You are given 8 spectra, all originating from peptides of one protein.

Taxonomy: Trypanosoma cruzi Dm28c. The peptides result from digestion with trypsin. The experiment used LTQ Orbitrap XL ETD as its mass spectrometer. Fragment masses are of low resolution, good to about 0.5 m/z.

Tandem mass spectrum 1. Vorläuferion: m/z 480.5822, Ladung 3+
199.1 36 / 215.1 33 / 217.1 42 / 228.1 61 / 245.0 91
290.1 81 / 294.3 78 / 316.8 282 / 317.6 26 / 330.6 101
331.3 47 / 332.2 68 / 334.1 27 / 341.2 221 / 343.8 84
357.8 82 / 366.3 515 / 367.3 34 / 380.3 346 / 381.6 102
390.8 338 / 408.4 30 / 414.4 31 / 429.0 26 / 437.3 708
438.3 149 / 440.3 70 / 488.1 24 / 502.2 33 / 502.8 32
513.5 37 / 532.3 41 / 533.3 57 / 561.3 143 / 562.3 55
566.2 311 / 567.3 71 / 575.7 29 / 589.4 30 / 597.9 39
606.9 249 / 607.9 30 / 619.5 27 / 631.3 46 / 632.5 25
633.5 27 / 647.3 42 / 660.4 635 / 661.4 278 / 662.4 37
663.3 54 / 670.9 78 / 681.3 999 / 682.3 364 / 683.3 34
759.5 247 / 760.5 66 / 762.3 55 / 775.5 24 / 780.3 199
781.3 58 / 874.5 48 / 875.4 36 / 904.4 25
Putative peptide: VKWFVVDEFDR
Estimated confidence: very strong, 99%
Could also be: -
Peak identities: 228.1 b2 | 290.1 y2 | 330.6 b5²⁺ | 341.2 y5²⁺ | 380.3 b6²⁺ | 390.8 y6²⁺ | 414.4 b3 | 437.3 y3 | 438.3 y3 M+1 | 440.3 y7²⁺ | 502.2 b8²⁺ | 561.3 b4 | 562.3 b4 M+1 | 566.2 y4 | 567.3 y4 M+1 | 606.9 y9²⁺ | 633.5 b10²⁺ | 660.4 b5 | 661.4 b5 M+1 | 663.3 y5-H2O | 670.9 y10²⁺ | 681.3 y5 | 682.3 y5 M+1 | 759.5 b6 | 760.5 b6 M+1 | 780.3 y6 | 781.3 y6 M+1 | 874.5 b7

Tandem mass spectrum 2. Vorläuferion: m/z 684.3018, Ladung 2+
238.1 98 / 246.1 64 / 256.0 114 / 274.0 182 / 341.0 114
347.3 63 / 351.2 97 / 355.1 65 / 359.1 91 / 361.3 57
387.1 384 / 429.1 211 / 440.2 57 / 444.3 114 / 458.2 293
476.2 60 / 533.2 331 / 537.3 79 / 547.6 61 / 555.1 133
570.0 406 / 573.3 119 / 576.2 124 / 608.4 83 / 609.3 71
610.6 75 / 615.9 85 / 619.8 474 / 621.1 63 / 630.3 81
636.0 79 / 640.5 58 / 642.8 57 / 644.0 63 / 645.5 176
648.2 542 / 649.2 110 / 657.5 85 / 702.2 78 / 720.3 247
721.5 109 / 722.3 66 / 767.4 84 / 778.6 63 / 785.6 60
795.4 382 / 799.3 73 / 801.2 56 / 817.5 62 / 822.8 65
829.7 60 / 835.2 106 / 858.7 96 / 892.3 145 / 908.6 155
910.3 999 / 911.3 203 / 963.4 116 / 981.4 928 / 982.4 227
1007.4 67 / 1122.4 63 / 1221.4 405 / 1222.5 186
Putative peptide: [Acetyl]-SSGLADFDGDDVK
Estimated confidence: very strong, 99%
Could also be: -
Peak identities: 256.0 b3-H2O | 274.0 b3 | 359.1 a4 | 361.3 y3 | 387.1 b4 | 440.2 b5-H2O | 458.2 b5 | 476.2 y4 | 533.2 y5 | 547.6 y10²⁺ | 555.1 b6-H2O | 573.3 b6 | 576.2 y11²⁺ | 619.8 y12²⁺ | 630.3 y6-H2O | 648.2 y6 | 649.2 y6 M+1 | 702.2 b7-H2O | 720.3 b7 | 721.5 b7 M+1 | 795.4 y7 | 835.2 b8 | 892.3 b9 | 910.3 y8 | 911.3 y8 M+1 | 963.4 y9-H2O | 981.4 y9 | 982.4 y9 M+1 | 1007.4 b10 | 1122.4 b11 | 1221.4 b12 | 1222.5 b12 M+1

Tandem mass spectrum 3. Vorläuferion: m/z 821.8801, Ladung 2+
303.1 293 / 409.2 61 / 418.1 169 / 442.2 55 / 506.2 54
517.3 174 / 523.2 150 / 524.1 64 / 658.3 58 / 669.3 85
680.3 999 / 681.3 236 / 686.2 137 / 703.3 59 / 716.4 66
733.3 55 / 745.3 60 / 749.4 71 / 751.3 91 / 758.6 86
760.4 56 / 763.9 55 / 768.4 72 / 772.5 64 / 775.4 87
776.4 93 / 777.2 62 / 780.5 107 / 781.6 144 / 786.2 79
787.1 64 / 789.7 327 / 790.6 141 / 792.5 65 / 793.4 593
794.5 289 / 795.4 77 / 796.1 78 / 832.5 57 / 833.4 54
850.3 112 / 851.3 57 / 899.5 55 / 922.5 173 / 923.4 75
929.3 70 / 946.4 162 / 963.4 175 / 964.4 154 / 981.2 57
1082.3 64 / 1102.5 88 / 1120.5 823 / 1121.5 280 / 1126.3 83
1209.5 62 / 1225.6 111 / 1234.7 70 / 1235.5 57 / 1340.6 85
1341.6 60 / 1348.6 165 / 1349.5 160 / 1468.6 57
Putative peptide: FM[Oxidation]NNPTEIYVDQR
Estimated confidence: very strong, 99%
Could also be: -
Peak identities: 303.1 y2 | 409.2 b3 | 418.1 y3 | 506.2 b4-NH3 | 517.3 y4 | 523.2 b4 | 524.1 b4 M+1 | 680.3 y5 | 681.3 y5 M+1 | 703.3 b6-H2O | 775.4 y6-H2O | 776.4 y6-NH3 | 793.4 y6 | 794.5 y6 M+1 | 850.3 b7 | 851.3 b7 M+1 | 922.5 y7 | 923.4 y7 M+1 | 946.4 b8-NH3 | 963.4 b8 | 1102.5 y9-H2O | 1120.5 y9 | 1121.5 y9 M+1 | 1126.3 b9 | 1225.6 b10 | 1234.7 y10 | 1235.5 y10 M+1 | 1340.6 b11 | 1341.6 b11 M+1 | 1348.6 y11 | 1349.5 y11 M+1 | 1468.6 b12

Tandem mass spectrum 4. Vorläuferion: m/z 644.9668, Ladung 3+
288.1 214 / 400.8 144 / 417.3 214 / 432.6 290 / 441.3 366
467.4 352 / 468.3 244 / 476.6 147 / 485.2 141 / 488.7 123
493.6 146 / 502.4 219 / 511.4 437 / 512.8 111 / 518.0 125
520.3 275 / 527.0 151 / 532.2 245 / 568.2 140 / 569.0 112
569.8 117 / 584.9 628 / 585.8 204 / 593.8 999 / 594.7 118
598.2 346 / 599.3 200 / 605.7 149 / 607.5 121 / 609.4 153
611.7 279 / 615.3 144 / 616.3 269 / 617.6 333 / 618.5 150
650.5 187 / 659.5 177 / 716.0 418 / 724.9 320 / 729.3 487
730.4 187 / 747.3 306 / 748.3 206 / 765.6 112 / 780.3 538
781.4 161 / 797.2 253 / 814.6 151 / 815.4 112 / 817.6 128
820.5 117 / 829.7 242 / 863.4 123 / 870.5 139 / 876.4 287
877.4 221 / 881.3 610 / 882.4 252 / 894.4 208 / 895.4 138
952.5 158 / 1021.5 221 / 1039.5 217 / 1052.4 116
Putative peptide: EKQVMMFSATM[Oxidation]TDELR
Estimated confidence: very strong, 99%
Could also be: -
Peak identities: 288.1 y2 | 417.3 y3 | 441.3 y7²⁺ | 476.6 y8²⁺ | 485.2 b4 | 520.3 y9²⁺ | 527.0 b9²⁺ | 532.2 y4 | 593.8 y10²⁺ | 598.2 b5-H2O | 615.3 y5-H2O | 616.3 b5 | 659.5 y11²⁺ | 724.9 y12²⁺ | 729.3 b6-H2O | 730.4 b6-H2O M+1 | 747.3 b6 | 780.3 y6 | 781.4 y6 M+1 | 876.4 b7-H2O | 881.3 y7 | 882.4 y7 M+1 | 894.4 b7 | 895.4 b7 M+1 | 952.5 y8 | 1039.5 y9 | 1052.4 b9

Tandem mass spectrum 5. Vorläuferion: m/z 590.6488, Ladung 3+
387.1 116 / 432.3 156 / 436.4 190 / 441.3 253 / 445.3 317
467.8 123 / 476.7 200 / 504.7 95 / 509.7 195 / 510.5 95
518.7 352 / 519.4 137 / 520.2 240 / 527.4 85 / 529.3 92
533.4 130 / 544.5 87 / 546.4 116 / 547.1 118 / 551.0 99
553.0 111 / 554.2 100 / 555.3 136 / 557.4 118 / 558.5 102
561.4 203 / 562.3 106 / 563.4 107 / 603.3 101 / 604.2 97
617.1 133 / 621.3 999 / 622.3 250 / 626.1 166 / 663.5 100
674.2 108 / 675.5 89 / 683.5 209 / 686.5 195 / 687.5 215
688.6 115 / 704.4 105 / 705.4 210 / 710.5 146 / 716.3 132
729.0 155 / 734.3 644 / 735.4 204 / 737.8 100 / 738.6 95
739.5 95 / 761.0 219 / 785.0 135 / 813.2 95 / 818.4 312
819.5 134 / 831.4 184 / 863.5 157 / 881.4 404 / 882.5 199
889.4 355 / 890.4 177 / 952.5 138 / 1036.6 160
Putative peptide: FGTKGLTIAFLTDEEK
Estimated confidence: very strong, 99%
Could also be: -
Peak identities: 445.3 b9²⁺ | 476.7 y8²⁺ | 518.7 b10²⁺ | 520.2 y4 | 533.4 y9²⁺ | 603.3 y5-H2O | 621.3 y5 | 622.3 y5 M+1 | 626.1 b12²⁺ | 683.5 b13²⁺ | 705.4 b7 | 716.3 y6-H2O | 734.3 y6 | 735.4 y6 M+1 | 818.4 b8 | 819.5 b8 M+1 | 881.4 y7 | 882.5 y7 M+1 | 889.4 b9 | 890.4 b9 M+1 | 952.5 y8 | 1036.6 b10

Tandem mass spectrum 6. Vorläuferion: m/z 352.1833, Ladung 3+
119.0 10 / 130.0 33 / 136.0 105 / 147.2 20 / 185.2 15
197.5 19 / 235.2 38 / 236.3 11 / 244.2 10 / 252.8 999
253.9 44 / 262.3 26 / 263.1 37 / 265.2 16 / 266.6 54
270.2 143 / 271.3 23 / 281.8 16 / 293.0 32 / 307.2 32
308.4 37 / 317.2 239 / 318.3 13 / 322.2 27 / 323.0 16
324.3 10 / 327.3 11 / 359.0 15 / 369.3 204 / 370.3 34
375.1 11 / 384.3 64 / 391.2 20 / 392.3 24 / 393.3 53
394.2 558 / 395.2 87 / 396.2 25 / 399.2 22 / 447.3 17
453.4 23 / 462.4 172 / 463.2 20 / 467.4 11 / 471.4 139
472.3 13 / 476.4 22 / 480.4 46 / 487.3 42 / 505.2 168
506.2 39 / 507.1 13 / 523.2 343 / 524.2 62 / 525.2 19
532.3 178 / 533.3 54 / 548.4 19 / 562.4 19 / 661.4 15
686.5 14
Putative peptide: LRVYESC[Carbamidomethyl]K
Estimated confidence: very strong, 99%
Could also be: -
Peak identities: 136.0 Y immonium | 147.2 y1 | 262.3 y4²⁺ | 266.6 b4²⁺ | 270.2 b2 | 307.2 y2 | 369.3 b3 | 370.3 b3 M+1 | 393.3 y6²⁺ | 394.2 y3 | 395.2 y3 M+1 | 462.4 y7-H2O²⁺ | 471.4 y7²⁺ | 505.2 y4-H2O | 523.2 y4 | 524.2 y4 M+1 | 532.3 b4 | 533.3 b4 M+1

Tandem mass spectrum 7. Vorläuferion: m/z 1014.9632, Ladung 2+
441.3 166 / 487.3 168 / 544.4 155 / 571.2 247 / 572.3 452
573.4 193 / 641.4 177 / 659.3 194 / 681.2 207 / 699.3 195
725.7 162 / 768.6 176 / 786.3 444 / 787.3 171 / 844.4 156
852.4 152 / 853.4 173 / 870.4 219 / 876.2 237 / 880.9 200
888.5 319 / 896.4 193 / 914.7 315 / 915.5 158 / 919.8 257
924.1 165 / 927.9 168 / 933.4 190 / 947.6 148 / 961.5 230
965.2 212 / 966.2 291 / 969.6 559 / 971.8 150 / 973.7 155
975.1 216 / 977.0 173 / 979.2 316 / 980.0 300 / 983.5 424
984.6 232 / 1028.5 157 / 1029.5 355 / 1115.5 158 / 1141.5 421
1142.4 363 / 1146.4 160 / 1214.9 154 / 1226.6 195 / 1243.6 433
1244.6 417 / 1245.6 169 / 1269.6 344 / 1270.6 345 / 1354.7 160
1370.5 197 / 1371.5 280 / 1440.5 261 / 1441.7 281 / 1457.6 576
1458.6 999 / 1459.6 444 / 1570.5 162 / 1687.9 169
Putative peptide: ELTDISTQLNQSQYM[Oxidation]NQ
Estimated confidence: very strong, 99%
Could also be: -
Peak identities: 441.3 b4-H2O | 544.4 a5 | 571.2 y4 | 572.3 b5 | 573.4 b5 M+1 | 641.4 b6-H2O | 659.3 b6 | 681.2 y5-H2O | 699.3 y5 | 786.3 y6 | 787.3 y6 M+1 | 870.4 b8-H2O | 888.5 b8 | 896.4 y7-H2O | 983.5 b9-H2O | 1028.5 y8 | 1115.5 b10 | 1141.5 y9 | 1142.4 y9 M+1 | 1226.6 b11-NH3 | 1243.6 b11 | 1244.6 b11 M+1 | 1269.6 y10 | 1270.6 y10 M+1 | 1370.5 y11 | 1441.7 b13-NH3 | 1457.6 y12 | 1458.6 b13 | 1459.6 b13 M+1

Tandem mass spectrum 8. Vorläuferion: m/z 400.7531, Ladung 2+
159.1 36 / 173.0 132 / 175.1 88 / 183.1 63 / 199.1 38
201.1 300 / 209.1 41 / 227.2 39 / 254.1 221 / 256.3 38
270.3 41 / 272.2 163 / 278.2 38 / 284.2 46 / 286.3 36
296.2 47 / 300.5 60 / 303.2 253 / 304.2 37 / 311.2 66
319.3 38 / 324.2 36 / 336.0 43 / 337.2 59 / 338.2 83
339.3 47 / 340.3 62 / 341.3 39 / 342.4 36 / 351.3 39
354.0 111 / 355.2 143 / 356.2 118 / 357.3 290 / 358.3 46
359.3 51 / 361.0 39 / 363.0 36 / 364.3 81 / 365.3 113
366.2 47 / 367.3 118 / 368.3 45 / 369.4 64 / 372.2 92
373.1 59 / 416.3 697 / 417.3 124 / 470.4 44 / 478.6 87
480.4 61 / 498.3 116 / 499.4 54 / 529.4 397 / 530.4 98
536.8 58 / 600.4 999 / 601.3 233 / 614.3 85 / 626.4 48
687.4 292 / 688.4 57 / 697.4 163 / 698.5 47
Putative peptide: LSALIQR
Estimated confidence: very strong, 99%
Could also be: -
Peak identities: 173.0 a2 | 175.1 y1 | 183.1 b2-H2O | 201.1 b2 | 254.1 b3-H2O | 272.2 b3 | 303.2 y2 | 357.3 a4 | 416.3 y3 | 417.3 y3 M+1 | 498.3 b5 | 529.4 y4 | 530.4 y4 M+1 | 600.4 y5 | 601.3 y5 M+1 | 626.4 b6 | 687.4 y6 | 688.4 y6 M+1

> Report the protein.
RNA helicase (TCDM_04204, V5B1V6).

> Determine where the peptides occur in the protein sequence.
SSGLADFDGDDVK (2-14), LSALIQR (172-178), VKWFVVDEFDR (186-196), EKQVMMFSATMTDELR (217-232), FMNNPTEIYVDQR (238-250), LRVYESCK (323-330), FGTKGLTIAFLTDEEK (377-392), ELTDISTQLNQSQYMNQ (420-436).

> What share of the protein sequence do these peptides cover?
Coverage: 101 of 436 residues, 23%.